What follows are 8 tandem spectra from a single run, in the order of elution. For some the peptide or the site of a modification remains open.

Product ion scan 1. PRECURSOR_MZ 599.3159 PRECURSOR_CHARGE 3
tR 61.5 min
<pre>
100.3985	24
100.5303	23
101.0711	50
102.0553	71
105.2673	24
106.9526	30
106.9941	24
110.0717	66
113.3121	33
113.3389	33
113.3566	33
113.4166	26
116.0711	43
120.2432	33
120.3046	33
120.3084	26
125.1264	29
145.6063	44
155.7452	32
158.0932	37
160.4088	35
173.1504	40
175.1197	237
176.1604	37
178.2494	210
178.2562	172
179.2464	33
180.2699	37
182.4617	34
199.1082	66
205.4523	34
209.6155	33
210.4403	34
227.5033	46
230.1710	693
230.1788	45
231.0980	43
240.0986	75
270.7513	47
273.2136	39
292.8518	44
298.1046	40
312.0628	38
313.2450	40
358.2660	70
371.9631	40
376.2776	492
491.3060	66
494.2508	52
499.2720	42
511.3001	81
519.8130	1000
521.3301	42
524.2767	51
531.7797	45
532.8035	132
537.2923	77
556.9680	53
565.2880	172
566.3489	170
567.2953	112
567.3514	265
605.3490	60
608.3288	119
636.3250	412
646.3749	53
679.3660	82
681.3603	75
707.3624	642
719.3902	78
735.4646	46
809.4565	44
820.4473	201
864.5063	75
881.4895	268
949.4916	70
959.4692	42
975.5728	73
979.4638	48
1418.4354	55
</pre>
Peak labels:
mz,ion
101.0711,immonium Q
102.0553,immonium E
230.1710,cleaved tag
358.2660,y(1)-H2O
376.2776,y(1)
491.3060,y(2)
494.2508,b(2)
537.2923,a(3)
565.2880,b(3)
605.3490,y(3)
608.3288,a(4)
636.3250,b(4)
679.3660,a(5)
707.3624,b(5)
719.3902,y(4)
820.4473,b(6)
949.4916,b(7)
959.4692,y(6)-NH3
First choice: [TMT6plex]-TM[Dioxidation]AAAIEQNNDK[TMT6plex] (prob. 0.90)
Elemental formula: C68[13C]8H128N18[15N]2O27S
Protein's organism: Desulfitobacterium hafniense
Measured neutral mass: 1794.926 Da

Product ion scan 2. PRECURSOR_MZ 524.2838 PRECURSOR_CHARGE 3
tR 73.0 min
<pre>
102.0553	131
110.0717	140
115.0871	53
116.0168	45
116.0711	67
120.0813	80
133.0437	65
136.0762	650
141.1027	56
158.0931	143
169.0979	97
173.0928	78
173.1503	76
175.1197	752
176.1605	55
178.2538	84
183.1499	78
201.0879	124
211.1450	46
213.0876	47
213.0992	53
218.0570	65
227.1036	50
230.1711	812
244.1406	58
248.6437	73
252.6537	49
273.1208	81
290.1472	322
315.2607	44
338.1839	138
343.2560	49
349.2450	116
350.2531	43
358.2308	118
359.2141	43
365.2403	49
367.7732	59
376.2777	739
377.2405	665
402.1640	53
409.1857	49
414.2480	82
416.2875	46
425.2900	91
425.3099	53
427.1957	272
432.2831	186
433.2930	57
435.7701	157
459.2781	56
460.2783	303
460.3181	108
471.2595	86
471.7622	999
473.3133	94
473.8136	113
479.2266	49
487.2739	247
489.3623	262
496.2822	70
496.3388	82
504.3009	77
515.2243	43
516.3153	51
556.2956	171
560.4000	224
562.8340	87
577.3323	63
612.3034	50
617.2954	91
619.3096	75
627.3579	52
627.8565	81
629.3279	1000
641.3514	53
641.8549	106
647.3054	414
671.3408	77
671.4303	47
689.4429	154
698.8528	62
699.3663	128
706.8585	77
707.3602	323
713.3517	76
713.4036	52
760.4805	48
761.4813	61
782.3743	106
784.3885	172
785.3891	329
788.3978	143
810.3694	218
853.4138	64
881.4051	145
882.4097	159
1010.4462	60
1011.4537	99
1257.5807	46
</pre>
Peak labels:
mz,ion
102.0553,immonium E
133.0437,immonium C(cam)
136.0762,immonium Y
230.1711,cleaved tag
358.2308,b(1)
376.2777,y(1)
459.2781,a(2)
487.2739,b(2)
489.3623,y(2)
560.4000,y(3)
619.3096,a(3)
647.3054,b(3)
671.4303,y(4)-H2O
689.4429,y(4)
760.4805,y(5)
761.4813,y(5) iso1
782.3743,a(4)
810.3694,b(4)
853.4138,a(5)
881.4051,b(5)
882.4097,b(5) iso1
1010.4462,b(6)
1011.4537,b(6) iso1
First choice: [TMT6plex]-QEC[Carbamidomethyl]YAEALK[TMT6plex] via the M+1 peak (prob. 0.90)
Elemental formula: C63[13C]8H114N14[15N]2O21S
Protein's organism: Desulfitobacterium hafniense
Measured neutral mass: 1569.830 Da (M+1 peak)

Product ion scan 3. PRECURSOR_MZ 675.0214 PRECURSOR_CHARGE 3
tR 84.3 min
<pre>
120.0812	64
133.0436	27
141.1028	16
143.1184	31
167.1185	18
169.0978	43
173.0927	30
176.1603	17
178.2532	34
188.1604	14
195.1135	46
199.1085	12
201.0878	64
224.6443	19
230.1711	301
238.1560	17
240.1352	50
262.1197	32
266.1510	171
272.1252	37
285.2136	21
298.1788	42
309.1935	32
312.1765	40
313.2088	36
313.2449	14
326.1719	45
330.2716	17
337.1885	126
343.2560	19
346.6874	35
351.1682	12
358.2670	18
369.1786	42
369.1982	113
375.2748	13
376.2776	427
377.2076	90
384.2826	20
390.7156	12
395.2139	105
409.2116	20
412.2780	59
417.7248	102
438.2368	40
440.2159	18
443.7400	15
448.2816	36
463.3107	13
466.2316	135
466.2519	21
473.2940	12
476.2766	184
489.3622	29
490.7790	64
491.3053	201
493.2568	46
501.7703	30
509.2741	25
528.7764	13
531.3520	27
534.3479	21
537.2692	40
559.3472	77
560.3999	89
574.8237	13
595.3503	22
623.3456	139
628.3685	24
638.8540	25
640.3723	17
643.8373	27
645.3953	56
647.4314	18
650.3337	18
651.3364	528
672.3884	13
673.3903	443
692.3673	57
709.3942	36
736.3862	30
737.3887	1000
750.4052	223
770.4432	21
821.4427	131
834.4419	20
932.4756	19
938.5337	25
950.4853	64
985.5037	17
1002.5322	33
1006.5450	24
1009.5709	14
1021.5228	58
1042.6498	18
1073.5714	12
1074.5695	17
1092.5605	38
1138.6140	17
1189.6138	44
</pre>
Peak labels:
mz,ion
120.0812,immonium F
133.0436,immonium C(cam)
141.1028,internal-PA-CO
167.1185,internal-PP-CO
169.0978,internal-PA
173.0927,internal-AE-CO
195.1135,internal-PP
201.0878,internal-AE
230.1711,cleaved tag
240.1352,internal-PAA
262.1197,internal-FN
266.1510,internal-PPA
272.1252,internal-AAE
326.1719,y(3)(2+)
337.1885,internal-PPAA
358.2670,y(1)-H2O
369.1786,internal-PAAE
376.2776,y(1)
377.2076,b(1)
412.2780,b(2)-CH4SO
440.2159,internal-PAAEA
448.2816,a(2)
466.2316,internal-PPAAE
473.2940,y(2)-H2O
476.2766,b(2)
491.3053,y(2)
537.2692,internal-PPAAEA
559.3472,b(3)-CH4SO
595.3503,a(3)
623.3456,b(3)
643.8373,y(10)(2+)
651.3364,y(3)
673.3903,b(4)-CH4SO
709.3942,a(4)
737.3887,b(4)
750.4052,y(4)
770.4432,b(5)-CH4SO
821.4427,y(5)
834.4419,b(5)
932.4756,y(6)-H2O
938.5337,b(7)-CH4SO
950.4853,y(6)
985.5037,b(7)-NH3
1002.5322,b(7)
1009.5709,b(8)-CH4SO
1021.5228,y(7)
1073.5714,b(8)
1092.5605,y(8)
1138.6140,b(9)-CH4SO
1189.6138,y(9)
First choice: [TMT6plex]-M[Oxidation]VFNPPAAEAVC[Carbamidomethyl]DK[TMT6plex] (prob. 0.99)
Elemental formula: C83[13C]8H145N19[15N]2O26S2
Protein's organism: Desulfitobacterium hafniense
Measured neutral mass: 2022.042 Da

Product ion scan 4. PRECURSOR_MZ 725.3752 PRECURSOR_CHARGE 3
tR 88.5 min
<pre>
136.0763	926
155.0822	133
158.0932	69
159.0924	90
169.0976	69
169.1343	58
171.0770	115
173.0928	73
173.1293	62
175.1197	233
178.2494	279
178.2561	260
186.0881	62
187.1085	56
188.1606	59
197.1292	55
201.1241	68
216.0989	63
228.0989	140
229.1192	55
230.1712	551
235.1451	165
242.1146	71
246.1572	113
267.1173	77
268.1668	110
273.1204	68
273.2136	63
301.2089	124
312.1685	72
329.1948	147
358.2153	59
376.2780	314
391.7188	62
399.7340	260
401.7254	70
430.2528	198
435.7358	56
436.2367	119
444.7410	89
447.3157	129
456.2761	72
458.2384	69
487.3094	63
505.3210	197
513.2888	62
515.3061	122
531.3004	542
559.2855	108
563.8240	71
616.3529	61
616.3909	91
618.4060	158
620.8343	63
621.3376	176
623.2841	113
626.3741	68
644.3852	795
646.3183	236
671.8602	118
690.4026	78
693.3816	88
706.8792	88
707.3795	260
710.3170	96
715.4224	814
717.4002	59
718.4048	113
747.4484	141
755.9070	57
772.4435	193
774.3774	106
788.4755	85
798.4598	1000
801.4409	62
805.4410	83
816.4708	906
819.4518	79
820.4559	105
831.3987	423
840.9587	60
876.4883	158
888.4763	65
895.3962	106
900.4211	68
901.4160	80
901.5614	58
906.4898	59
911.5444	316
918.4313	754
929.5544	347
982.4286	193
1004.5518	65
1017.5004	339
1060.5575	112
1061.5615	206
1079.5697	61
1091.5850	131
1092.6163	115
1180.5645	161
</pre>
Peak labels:
mz,ion
136.0763,immonium Y
155.0822,internal-AT-H2O
158.0932,y(1)-NH3
169.0976,internal-VS-H2O
173.0928,internal-AT
175.1197,y(1)
186.0881,internal-GQ
187.1085,internal-VS
216.0989,internal-QS
230.1712,cleaved tag
246.1572,y(2)
273.1204,internal-SGQ
273.2136,a(1)
301.2089,b(1)
329.1948,y(3)-CH4SO
430.2528,b(2)
458.2384,y(4)-CH4SO
513.2888,b(3)-H2O
531.3004,b(3)
559.2855,y(5)-CH4SO
616.3909,a(4)
623.2841,y(5)
626.3741,b(4)-H2O
644.3852,b(4)
646.3183,y(6)-CH4SO
710.3170,y(6)
715.4224,b(5)
774.3774,y(7)-CH4SO
788.4755,a(6)
798.4598,b(6)-H2O
816.4708,b(6)
831.3987,y(8)-CH4SO
895.3962,y(8)
901.5614,a(7)
911.5444,b(7)-H2O
918.4313,y(9)-CH4SO
929.5544,b(7)
982.4286,y(9)
1017.5004,y(10)-CH4SO
1092.6163,b(8)
1180.5645,y(11)-CH4SO
First choice: [TMT6plex]-AETLATLYVSGQSTEM[Oxidation]AR via the M+1 peak (prob. 0.99)
Elemental formula: C89[13C]4H154N23[15N]O33S
Protein's organism: Desulfitobacterium hafniense
Measured neutral mass: 2173.104 Da (M+1 peak)

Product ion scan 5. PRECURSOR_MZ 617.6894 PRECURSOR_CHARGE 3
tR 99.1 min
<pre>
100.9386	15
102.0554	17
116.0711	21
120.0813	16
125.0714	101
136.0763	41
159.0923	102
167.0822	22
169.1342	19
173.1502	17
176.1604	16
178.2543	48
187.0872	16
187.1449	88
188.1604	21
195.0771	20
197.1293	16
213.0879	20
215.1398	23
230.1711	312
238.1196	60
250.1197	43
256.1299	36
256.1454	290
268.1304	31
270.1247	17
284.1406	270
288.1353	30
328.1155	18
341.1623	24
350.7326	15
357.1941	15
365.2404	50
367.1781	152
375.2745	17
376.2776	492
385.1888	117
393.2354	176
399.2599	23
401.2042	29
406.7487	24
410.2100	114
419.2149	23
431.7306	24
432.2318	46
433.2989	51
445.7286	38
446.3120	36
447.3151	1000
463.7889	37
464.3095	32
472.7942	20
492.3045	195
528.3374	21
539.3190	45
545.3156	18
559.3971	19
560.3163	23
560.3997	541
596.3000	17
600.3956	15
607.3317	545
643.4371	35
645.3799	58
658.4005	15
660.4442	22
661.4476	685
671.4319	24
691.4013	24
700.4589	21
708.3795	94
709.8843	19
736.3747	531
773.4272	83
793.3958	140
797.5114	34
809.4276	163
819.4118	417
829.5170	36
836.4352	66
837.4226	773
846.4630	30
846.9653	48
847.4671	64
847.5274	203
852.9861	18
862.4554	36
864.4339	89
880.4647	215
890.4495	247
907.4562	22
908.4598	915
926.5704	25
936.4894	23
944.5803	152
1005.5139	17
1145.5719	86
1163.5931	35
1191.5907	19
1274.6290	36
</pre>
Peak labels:
mz,ion
136.0763,immonium Y
230.1711,cleaved tag
376.2776,y(1)
432.2318,b(2)
433.2989,y(2)
539.3190,y(7)(2+)
545.3156,b(3)
645.3799,y(4)
658.4005,b(4)
773.4272,b(5)
936.4894,b(6)
First choice: [TMT6plex]-SDILDYLRPDGK[TMT6plex] via the M+1 peak (prob. 0.85)
Elemental formula: C77[13C]8H138N18[15N]2O25
Protein's organism: Desulfitobacterium hafniense
Measured neutral mass: 1850.046 Da (M+1 peak)

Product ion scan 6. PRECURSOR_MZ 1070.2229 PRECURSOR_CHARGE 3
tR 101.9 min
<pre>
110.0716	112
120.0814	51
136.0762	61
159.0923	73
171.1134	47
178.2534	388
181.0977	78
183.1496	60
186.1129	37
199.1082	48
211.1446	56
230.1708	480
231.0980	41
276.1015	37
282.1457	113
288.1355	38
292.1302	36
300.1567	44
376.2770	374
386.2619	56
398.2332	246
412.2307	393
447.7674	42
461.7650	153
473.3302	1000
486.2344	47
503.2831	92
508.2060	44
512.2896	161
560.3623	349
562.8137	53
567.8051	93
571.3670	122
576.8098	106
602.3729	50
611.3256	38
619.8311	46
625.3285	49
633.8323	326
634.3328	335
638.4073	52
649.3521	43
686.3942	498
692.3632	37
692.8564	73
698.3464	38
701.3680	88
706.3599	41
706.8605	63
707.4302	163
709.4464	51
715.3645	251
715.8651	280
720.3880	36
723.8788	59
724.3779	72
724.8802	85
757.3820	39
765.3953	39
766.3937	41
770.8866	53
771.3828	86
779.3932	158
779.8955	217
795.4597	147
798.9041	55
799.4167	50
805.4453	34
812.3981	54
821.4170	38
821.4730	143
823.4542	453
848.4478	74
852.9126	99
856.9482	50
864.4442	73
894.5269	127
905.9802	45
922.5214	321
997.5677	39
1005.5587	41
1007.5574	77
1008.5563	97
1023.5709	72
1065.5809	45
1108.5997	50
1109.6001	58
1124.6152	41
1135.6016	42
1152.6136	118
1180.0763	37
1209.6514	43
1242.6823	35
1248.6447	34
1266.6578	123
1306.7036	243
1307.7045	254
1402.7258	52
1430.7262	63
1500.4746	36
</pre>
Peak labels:
mz,ion
110.0716,immonium H
120.0814,immonium F
136.0762,immonium Y
159.0923,immonium W
171.1134,internal-PT-CO
181.0977,internal-PT-H2O
199.1082,internal-PT
230.1708,cleaved tag
231.0980,internal-TE
276.1015,internal-QM[Oxidation]
282.1457,internal-PTT-H2O
288.1355,internal-TW
292.1302,internal-YQ
300.1567,internal-PTT
376.2770,y(1)
412.2307,b(4)(2+)
461.7650,b(5)(2+)
473.3302,y(2)
486.2344,internal-PTTW
503.2831,b(6)-H2O(2+)
508.2060,internal-TENY
512.2896,b(6)(2+)
560.3623,y(3)
567.8051,b(7)-H2O(2+)
571.3670,b(2)
576.8098,b(7)(2+)
633.8323,b(8)(2+)
634.3328,b(8)(2+) iso1
686.3942,b(3)
706.3599,b(9)-H2O(2+)
706.8605,b(9)-H2O(2+) iso1
707.4302,y(4)
715.3645,b(9)(2+)
715.8651,b(9)(2+) iso1
770.8866,b(10)-NH3(2+)
771.3828,b(10)-NH3(2+) iso1
779.3932,b(10)(2+)
779.8955,b(10)(2+) iso1
795.4597,a(4)
805.4453,b(4)-H2O
821.4730,y(5)
823.4542,b(4)
852.9126,b(11)(2+)
894.5269,a(5)
922.5214,b(5)
1005.5587,b(6)-H2O
1007.5574,y(6)
1008.5563,y(6) iso1
1023.5709,b(6)
1108.5997,y(7)
1109.6001,y(7) iso1
1124.6152,a(7)
1152.6136,b(7)
1209.6514,y(8)
1248.6447,b(8)-H2O
1266.6578,b(8)
1306.7036,y(9)
1307.7045,y(9) iso1
First choice: [TMT6plex]-IK[Succinyl]DHVTENYQM[Oxidation]VVPTTWNFSPK[TMT6plex] (prob. 0.90)
Elemental formula: C140[13C]8H224N32[15N]2O43S
Protein's organism: Desulfitobacterium hafniense
Measured neutral mass: 3207.647 Da

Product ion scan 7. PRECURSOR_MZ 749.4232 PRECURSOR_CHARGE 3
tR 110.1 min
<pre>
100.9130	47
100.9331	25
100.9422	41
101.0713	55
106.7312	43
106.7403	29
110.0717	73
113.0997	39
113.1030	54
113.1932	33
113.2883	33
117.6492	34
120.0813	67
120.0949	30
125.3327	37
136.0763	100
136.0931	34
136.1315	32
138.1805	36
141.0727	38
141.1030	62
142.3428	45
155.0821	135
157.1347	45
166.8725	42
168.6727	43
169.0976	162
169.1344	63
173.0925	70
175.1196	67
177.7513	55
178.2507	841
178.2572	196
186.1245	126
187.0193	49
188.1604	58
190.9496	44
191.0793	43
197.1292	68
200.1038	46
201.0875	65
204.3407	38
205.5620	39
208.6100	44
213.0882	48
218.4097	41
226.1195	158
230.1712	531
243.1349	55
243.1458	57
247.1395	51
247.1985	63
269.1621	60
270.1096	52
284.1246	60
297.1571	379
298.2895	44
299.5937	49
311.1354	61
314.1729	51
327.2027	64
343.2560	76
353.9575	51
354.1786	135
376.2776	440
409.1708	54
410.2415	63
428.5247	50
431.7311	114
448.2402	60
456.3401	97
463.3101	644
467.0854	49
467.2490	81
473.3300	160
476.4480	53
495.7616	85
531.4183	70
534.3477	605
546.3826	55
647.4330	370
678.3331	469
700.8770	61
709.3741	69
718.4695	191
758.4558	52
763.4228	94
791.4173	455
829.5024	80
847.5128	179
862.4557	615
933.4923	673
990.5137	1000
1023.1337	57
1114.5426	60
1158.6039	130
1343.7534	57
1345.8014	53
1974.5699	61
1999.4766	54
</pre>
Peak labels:
mz,ion
101.0713,immonium Q
141.1030,internal-PA-CO
155.0821,internal-GP
169.0976,internal-PA
173.0925,internal-EA-CO
200.1038,internal-AQ
201.0875,internal-EA
226.1195,internal-AGP
230.1712,cleaved tag
243.1349,internal-EI
297.1571,internal-PAQ
314.1729,internal-EIA
354.1786,internal-GPAQ
376.2776,y(1)
410.2415,internal-PAQL
448.2402,b(1)
463.3101,y(2)
534.3477,y(3)
647.4330,y(4)
678.3331,b(3)
718.4695,y(5)
763.4228,a(4)
791.4173,b(4)
829.5024,y(6)-H2O
847.5128,y(6)
862.4557,b(5)
933.4923,b(6)
990.5137,b(7)
1158.6039,b(9)
First choice: [TMT6plex]-W[Dioxidation]TEIAAGPAQLEALASK[TMT6plex] (prob. 0.90)
Elemental formula: C95[13C]8H166N22[15N]2O31
Protein's organism: Desulfitobacterium hafniense
Measured neutral mass: 2245.248 Da

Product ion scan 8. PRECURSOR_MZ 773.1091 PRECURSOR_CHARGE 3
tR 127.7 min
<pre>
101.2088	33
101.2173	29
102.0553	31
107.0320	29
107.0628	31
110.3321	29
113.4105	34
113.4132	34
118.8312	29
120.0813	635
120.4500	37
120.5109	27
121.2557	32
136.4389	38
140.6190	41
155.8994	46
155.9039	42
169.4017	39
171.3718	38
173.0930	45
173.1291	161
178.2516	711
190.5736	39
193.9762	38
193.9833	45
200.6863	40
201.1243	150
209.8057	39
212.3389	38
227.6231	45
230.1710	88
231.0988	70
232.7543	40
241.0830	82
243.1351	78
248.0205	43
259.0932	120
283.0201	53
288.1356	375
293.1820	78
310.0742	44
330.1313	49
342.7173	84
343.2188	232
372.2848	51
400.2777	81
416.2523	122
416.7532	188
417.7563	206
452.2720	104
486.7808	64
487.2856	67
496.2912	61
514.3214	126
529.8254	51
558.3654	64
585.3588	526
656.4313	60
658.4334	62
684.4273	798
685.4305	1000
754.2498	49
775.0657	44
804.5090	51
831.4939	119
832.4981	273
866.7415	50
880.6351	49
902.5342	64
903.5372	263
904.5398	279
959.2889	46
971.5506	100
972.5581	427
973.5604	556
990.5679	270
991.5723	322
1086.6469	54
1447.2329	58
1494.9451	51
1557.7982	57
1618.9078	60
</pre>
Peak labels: no ion series assigned
First choice: no confident match
Measured neutral mass: 2316.305 Da

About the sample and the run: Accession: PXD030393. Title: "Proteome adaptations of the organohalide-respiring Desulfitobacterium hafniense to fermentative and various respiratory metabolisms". Taxonomy: Desulfitobacterium hafniense DCB-2. The proteins underwent trypsin digestion. Fragmentation was carried out by HCD, with Orbitrap Fusion Lumos as the instrument.